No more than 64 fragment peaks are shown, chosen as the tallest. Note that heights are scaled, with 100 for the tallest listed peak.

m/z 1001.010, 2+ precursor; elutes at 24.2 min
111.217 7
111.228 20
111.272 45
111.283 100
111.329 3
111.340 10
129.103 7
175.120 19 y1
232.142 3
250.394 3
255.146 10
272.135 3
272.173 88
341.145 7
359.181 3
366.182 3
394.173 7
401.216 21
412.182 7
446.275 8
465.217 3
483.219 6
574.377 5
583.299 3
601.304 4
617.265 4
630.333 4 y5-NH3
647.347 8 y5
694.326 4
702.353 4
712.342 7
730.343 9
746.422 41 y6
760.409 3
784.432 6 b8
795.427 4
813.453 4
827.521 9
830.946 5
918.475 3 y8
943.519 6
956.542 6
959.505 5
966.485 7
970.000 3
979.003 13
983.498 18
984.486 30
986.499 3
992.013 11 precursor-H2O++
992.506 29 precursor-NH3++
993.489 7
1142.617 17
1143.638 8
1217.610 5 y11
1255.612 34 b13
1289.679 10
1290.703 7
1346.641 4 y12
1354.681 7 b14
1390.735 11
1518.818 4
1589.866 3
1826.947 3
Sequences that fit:
- TRGGAVLENGQGDVPVFER	0.90
Monoisotopic mass: 2000.0076 Da
Intensity explained: 22%
Cleavages seen: 6 of 18
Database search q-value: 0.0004
From protein: Outer membrane protein assembly factor BamA (bamA, Q729H8)
Protein positions: 653-671
Neutral mass: 2000.005 Da
Order taken from the database: T1-L7, N9-Q11, G12-D13, P15-E18

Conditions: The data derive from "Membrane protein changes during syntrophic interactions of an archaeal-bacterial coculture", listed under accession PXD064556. The study covers Nitratidesulfovibrio vulgaris str. Hildenborough and Methanococcus maripaludis S2. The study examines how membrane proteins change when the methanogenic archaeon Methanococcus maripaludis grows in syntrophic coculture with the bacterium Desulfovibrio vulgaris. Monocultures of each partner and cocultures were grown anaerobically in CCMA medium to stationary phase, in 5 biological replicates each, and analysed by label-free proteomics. Experimental condition: material: whole cells; medium: CCMA medium, anaerobic, 37 °C; time: stationary phase. The protease here was trypsin. How were the spectra acquired? On Orbitrap Exploris 480, using HCD.